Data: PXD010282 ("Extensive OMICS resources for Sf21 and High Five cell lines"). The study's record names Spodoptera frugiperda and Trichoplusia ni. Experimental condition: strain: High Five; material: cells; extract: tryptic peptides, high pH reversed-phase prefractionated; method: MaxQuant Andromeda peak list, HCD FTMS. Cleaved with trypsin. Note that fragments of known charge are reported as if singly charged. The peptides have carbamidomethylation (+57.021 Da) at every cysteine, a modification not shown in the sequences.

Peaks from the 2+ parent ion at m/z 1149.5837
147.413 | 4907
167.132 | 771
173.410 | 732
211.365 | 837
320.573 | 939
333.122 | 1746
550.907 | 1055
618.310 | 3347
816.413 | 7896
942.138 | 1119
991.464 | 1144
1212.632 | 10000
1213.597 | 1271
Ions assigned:
618.310  y6
816.413  y8 +PT
1212.632  y12
333.122  b3 +ANM[+15.9949]
Assignment: ANM[+15.9949]IAQNLTIPALDPTPSEASK
Estimated confidence: 60%
Observed mass: 2297.153 Da